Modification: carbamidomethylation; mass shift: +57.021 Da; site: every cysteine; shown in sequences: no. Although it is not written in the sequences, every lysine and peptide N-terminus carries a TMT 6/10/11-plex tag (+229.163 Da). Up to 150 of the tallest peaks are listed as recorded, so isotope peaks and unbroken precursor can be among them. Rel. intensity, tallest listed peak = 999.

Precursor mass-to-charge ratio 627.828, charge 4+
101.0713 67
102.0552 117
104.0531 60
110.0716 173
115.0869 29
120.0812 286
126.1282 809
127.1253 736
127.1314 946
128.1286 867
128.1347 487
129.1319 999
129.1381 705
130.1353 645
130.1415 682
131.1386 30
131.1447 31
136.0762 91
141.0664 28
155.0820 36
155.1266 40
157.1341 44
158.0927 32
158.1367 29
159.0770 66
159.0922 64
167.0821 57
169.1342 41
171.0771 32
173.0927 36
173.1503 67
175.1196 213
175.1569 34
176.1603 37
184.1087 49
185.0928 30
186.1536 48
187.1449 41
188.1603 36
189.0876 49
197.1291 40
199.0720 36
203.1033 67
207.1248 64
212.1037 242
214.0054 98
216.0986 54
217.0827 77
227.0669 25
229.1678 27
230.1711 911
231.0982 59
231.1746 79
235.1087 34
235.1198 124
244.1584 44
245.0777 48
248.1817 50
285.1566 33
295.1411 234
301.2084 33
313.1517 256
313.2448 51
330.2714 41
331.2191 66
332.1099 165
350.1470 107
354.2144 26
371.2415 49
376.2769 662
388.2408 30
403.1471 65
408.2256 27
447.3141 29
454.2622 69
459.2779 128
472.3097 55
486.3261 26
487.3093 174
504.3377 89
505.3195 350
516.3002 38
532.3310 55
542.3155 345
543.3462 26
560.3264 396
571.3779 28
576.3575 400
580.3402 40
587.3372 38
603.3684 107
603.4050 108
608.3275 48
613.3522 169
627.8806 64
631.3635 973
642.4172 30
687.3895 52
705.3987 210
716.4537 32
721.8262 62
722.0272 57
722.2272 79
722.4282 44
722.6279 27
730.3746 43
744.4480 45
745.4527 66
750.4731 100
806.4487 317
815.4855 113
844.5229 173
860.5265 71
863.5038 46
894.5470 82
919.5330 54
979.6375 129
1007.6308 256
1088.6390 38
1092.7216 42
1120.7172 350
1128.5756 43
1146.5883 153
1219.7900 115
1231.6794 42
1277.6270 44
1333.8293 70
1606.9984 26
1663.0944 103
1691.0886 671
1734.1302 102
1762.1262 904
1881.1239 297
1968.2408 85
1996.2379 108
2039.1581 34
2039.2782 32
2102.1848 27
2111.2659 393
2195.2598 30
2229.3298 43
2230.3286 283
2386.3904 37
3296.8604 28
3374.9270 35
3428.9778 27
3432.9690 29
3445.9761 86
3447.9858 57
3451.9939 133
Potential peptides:
1. TQTAIASEDMPNTLTEAEK (99%)
Chemical formula: C100[13C]8H180N24[15N]2O39S
Theoretical neutral mass: 2507.2831 Da
Fragment ions: {"376.28": "y1", "505.32": "y2", "576.36": "y3", "705.40": "y4", "806.45": "y5", "919.53": "y6", "1231.68": "y9", "331.22": "b1", "459.28": "b2", "560.33": "b3", "631.36": "b4", "744.45": "b5", "815.49": "b6", "1146.59": "b9", "1277.63": "b10", "487.31": "y2-H2O", "244.16": "y2-H2O++", "687.39": "y4-H2O", "730.37": "y11-H2O++", "542.32": "b3-H2O", "613.35": "b4-H2O", "1128.58": "b9-H2O", "532.33": "a3", "603.37": "a4", "716.45": "a5", "295.14": "internal PNT-H2O", "313.15": "internal PNT", "332.11": "internal SED", "403.15": "internal ASED", "101.07": "immonium Q", "102.06": "immonium E", "104.05": "immonium M", "230.17": "tag ion", "126.13": "tag reporter", "127.13": "tag reporter", "127.13": "tag reporter", "128.13": "tag reporter", "128.13": "tag reporter", "129.13": "tag reporter", "129.14": "tag reporter", "130.14": "tag reporter", "130.14": "tag reporter", "131.14": "tag reporter", "131.14": "tag reporter", "231.17": "tag ion 13C"}

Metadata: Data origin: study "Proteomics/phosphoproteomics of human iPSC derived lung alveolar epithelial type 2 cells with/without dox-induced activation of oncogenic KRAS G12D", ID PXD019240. The sample derives from Homo sapiens. Conditions of this sample: strain: iPSC line with NKX2-1 GFP and SFTPC tdTomato reporters; material: iPSC-derived alveolar epithelial type 2 cells; genotype: doxycycline-inducible KRAS G12D in AAVS1; extract: whole proteome; tmt mix: doxycycline vs vehicle. Proteins were proteolysed with trypsin. Acquisition instrument: Q Exactive HF-X. The software merged each recognised isotope cluster into one peak at charge 1.